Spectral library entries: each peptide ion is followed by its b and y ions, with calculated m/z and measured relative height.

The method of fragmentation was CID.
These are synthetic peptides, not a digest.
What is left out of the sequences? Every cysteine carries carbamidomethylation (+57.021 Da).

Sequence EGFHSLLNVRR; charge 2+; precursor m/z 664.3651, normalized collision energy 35
329.2114 1 y5(2+)
331.2201 1 y2
334.1397 1 b3
336.1610 1 b6(2+)
429.2694 1 y7(2+)
430.2885 2 y3
449.7245 1 b8(2+)
471.1987 5 b4
497.7989 8 y8(2+)
499.2587 3 b9(2+)
544.3314 3 y4
558.2307 3 b5
571.3331 6 y9(2+)
577.3093 7 b10(2+)
599.8438 100 y10(2+)
657.4155 5 y5
671.3148 1 b6
770.4995 3 y6
784.3988 3 b7
857.5316 5 y7
898.4418 2 b8
994.5905 1 y8
997.5101 3 b9
1141.6589 1 y9
1153.6113 25 b10
1198.6803 1 y10

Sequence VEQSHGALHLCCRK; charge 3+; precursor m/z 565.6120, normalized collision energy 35
229.1183 16 b2
232.1259 1 y3(2+)
312.1412 3 y4(2+)
355.1668 1 b7(2+)
357.1768 8 b3
368.6833 10 y5(2+)
437.2127 14 y6(2+)
444.2089 7 b4
463.2446 4 y3
480.2383 27 b9(2+)
493.7548 10 y7(2+)
529.2733 48 y8(2+)
536.7803 14 b10(2+)
557.7841 45 y9(2+)
581.2678 8 b5
616.7957 5 b11(2+)
623.2752 15 y4
626.3135 37 y10(2+)
638.2892 3 b6
669.8295 75 y11(2+)
696.8110 1 b12(2+)
709.3264 7 b7
733.8588 100 y12(2+)
736.3593 22 y5
798.3801 18 y13(2+)
822.4105 9 b8
873.4182 4 y6
959.4694 6 b9
986.5023 2 y7
1057.5393 1 y8
1072.5535 1 b10
1114.5608 1 y9

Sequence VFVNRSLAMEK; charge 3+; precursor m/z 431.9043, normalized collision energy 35
147.1128 1 y1
204.1016 1 y3(2+)
239.6201 1 y4(2+)
247.1441 10 b2
276.1554 1 y2
308.6819 1 b5(2+)
346.2125 1 b3
352.1979 1 b6(2+)
407.1959 1 y3
408.7400 2 b7(2+)
417.7287 1 y7(2+)
444.2585 1 b8(2+)
460.2554 1 b4
474.7502 8 y8(2+)
478.2330 3 y4
509.7787 1 b9(2+)
524.2844 100 y9(2+)
574.3000 1 b10(2+)
591.3171 1 y5
597.8186 30 y10(2+)
616.3566 1 b5
678.3491 1 y6
703.3886 1 b6
816.4727 1 b7
887.5098 1 b8
1018.5502 1 b9

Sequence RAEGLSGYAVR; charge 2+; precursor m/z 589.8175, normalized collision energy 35
175.1190 21 y1
228.1455 10 b2
264.1505 1 b5(2+)
274.1874 3 y2
283.1583 1 y5(2+)
326.6743 1 y6(2+)
336.1772 1 b7(2+)
345.2245 4 y3
357.1881 45 b3
383.2163 1 y7(2+)
414.2096 5 b4
417.7089 5 b8(2+)
453.2274 6 b9(2+)
476.2484 2 y9(2+)
502.7616 1 b10(2+)
508.2878 4 y4
511.7669 1 y10(2+)
527.2936 11 b5
565.3093 13 y5
614.3256 7 b6
652.3413 20 y6
671.3471 29 b7
765.4254 9 y7
822.4468 100 y8
834.4105 38 b8
905.4476 81 b9
951.4894 34 y9
1004.5160 83 b10
1022.5266 58 y10

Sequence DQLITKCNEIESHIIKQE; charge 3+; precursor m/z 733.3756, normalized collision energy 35
244.0928 25 b2
259.1526 11 y4(2+)
276.1190 10 y2
350.2054 1 b6(2+)
357.1768 29 b3
384.2242 5 y6(2+)
404.2140 21 y3
427.7402 10 y7(2+)
430.2207 1 b7(2+)
470.2609 8 b4
487.2422 2 b8(2+)
492.2614 4 y8(2+)
517.2980 24 y4
548.8035 16 y9(2+)
551.7635 9 b9(2+)
571.3086 5 b5
613.3248 4 y10(2+)
630.3821 16 y5
670.3463 3 y11(2+)
672.8268 5 b11(2+)
699.4036 3 b6
716.3428 8 b12(2+)
750.3616 13 y12(2+)
767.4410 14 y6
784.8723 40 b13(2+)
814.4091 20 y13(2+)
841.4143 75 b14(2+)
854.4730 18 y7
859.4342 8 b7
864.9329 91 y14(2+)
897.9564 89 b15(2+)
921.4749 73 y15(2+)
962.0038 100 b16(2+)
973.4772 4 b8
978.0170 55 y16(2+)
983.5156 18 y8
1026.0331 9 b17(2+)
1096.5997 9 y9
1102.5198 18 b9
1215.6038 4 b10
1225.6423 3 y10
1339.6852 1 y11
1344.6464 5 b11
1431.6785 5 b12
1499.7158 1 y12
1568.7373 1 b13
1681.8214 1 b14
1728.8585 1 y14
1794.9055 1 b15